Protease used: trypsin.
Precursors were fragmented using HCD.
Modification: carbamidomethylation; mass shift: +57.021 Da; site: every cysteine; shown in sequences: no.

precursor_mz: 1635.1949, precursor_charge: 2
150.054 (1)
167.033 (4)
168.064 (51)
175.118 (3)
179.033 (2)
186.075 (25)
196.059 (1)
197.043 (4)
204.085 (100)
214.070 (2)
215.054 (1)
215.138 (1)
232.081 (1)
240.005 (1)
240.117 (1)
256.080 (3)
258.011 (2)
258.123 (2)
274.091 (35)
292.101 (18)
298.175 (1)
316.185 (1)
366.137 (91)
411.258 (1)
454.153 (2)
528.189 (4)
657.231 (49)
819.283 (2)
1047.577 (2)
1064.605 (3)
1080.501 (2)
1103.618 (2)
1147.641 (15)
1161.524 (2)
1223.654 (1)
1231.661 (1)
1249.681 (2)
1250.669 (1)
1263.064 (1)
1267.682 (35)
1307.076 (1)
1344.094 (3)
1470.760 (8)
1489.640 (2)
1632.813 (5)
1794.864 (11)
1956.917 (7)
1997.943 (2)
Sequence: TLTLFN(+2204.77)VTR [fairly confident]
Mods: an N-glycan of composition HexNAc4Hex5NeuAc2 on N6
Theoretical neutral mass: 3268.3750 Da
Share of listed intensity explained: 87%
Explained peaks: 168.064: oxonium HexNAc-2H2O | 175.118: y1 | 186.075: oxonium HexNAc-H2O | 204.085: oxonium HexNAc | 215.138: b2 | 274.091: oxonium NeuAc-H2O | 292.101: oxonium NeuAc | 298.175: b3-H2O | 316.185: b3 | 366.137: oxonium HexHexNAc | 411.258: b4-H2O | 528.189: oxonium Hex2HexNAc | 657.231: oxonium HexHexNAcNeuAc | 1064.605: Y0 | 1267.682: Y1 | 1470.760: Y2 | 1632.813: Y3 | 1794.864: Y4 | 1956.917: Y5